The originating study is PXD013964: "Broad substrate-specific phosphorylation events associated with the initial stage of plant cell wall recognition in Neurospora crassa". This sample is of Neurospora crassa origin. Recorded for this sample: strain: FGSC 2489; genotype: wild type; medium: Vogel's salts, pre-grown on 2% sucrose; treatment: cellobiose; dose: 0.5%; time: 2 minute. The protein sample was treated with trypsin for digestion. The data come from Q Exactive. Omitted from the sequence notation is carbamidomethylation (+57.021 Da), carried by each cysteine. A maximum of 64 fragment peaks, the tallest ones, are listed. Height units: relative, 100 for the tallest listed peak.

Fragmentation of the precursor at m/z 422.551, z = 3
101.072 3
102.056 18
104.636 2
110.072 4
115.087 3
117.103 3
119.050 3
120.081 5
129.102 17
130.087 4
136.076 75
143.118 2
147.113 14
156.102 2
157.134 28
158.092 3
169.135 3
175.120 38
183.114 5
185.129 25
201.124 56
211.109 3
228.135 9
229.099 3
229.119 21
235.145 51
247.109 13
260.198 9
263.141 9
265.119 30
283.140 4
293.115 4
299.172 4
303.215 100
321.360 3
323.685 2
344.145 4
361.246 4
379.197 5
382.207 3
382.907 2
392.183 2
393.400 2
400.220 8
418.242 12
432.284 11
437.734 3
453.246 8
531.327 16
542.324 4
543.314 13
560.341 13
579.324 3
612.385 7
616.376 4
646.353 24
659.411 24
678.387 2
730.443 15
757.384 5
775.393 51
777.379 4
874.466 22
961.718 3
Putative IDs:
- VEYVEDIDKR (prob. 99%)
Modified residues: none | Formula: C55H88N14O20 | Calculated monoisotopic mass: 1264.6299 Da | Backbone bonds with an ion: 8 of 9 | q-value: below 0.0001 | Protein: ATP-dependent RNA helicase ded1 (drh-9, Q9P6U9) | Residues: 432-441 | Neutral mass: 1264.631 Da | Order taken from the database: V1-E2
Peak assignments:
303.215  y2
136.076  Imm-Y
201.124  a2
235.145  int. YV-CO
775.393  y6
175.120  y1
265.119  int. EY-CO
646.353  y5
874.466  y7
229.119  b2
102.056  Imm-E
531.327  y4
418.242  y3
263.141  int. YV
379.197  y6-H2O++
757.384  y6-H2O
344.145  int. VED
293.115  int. EY
158.092  y1-NH3
437.734  y7++
211.109  b2-H2O
392.183  b3